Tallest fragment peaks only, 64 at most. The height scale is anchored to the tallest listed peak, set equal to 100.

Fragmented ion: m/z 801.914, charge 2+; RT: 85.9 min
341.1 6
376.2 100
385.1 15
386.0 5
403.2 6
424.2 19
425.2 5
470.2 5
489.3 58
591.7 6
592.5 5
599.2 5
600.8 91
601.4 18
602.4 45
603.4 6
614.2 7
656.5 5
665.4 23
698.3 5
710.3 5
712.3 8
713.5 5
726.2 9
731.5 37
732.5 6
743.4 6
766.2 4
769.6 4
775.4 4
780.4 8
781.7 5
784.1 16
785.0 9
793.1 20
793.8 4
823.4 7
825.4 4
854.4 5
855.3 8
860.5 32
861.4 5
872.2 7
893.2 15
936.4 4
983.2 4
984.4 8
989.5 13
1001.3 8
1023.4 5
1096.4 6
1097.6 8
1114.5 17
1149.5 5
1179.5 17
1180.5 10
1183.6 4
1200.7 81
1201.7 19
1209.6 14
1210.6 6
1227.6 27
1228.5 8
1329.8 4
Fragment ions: 376.2 = y1 +K[TMT6plex]; 489.3 = y2 +I; 602.4 = y3 +L; 731.5 = y4 +E; 860.5 = y5 +E; 989.5 = y6 +E; 1200.7 = y8 +PN; 600.8 = y8++; 1329.8 = y9 +E; 665.4 = y9++; 403.2 = b3 +WSE; 614.2 = b5 +PN; 743.4 = b6 +E; 872.2 = b7 +E; 1001.3 = b8 +E; 1114.5 = b9 +L; 1227.6 = b10 +I; 1183.6 = y8-NH3; 385.1 = b3-H2O; 726.2 = b6-NH3; 854.4 = b7-H2O; 855.3 = b7-NH3; 984.4 = b8-NH3; 1096.4 = b9-H2O; 1209.6 = b10-H2O; 793.1 = prec-H2O++; 386.0 = b3-H2O M+1; 603.4 = y3 M+1; 732.5 = y4 M+1; 861.4 = y5 M+1; 1201.7 = y8 M+1; 1228.5 = b10 M+1
Likeliest peptide: WSEPNEEELIK[TMT6plex], 0.99
PTMs: a TMT 6/10/11-plex tag on K11 | Chemical formula: C69[13C]4H112N15[15N]O24 | Theoretical neutral mass: 1601.8140 Da | Bonds covered: 8 of 10

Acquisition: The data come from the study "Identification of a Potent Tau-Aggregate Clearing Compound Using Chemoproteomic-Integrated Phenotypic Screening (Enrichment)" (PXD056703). The sample under study is from Homo sapiens. Experimental condition: strain: SH-SY5Y; material: cell lysate; extract: streptavidin enrichment of probe-labelled proteins. Proteolysis was carried out with trypsin. Spectra from Orbitrap Fusion Lumos, fragmentation method CID. The fragment scans are low resolution (about ±0.5 m/z).